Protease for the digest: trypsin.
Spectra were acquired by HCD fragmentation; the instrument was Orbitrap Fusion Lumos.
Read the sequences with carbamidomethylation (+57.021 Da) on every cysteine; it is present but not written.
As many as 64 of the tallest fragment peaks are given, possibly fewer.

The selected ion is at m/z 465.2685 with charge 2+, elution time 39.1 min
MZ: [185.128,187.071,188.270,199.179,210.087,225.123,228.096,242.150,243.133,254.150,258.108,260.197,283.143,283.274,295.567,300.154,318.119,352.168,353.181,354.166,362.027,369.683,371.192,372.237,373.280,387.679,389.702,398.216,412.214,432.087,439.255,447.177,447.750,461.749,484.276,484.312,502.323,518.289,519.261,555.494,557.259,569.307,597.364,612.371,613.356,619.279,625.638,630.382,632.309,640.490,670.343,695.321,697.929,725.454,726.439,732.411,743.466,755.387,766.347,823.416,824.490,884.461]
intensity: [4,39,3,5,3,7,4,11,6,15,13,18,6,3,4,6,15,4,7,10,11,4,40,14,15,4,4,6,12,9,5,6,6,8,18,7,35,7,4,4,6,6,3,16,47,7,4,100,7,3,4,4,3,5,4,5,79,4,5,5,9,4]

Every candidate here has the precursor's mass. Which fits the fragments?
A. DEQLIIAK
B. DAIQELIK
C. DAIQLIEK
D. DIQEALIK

Option B. Count of matched b and y ions: 0 for A, 10 for B, 6 for C and 4 for D.

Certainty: 99%
Interpreted peaks: 260.20 y2+ | 373.28 y3+ | 502.32 y4+ | 630.38 y5+ | 743.47 y6+ | 372.24 y6++ | 187.07 b2+ | 300.15 b3+ | 557.26 b5+ | 670.34 b6+ | 484.31 y4-H2O+ | 612.37 y5-H2O+ | 613.36 y5-NH3+ | 725.45 y6-H2O+ | 726.44 y6-NH3+ | 185.13 AI internal | 225.12 EL-H2O internal | 242.15 IQ internal | 243.13 EL internal | 258.11 QE internal | 353.18 IQE-H2O internal | 371.19 IQE internal | 484.28 IQEL internal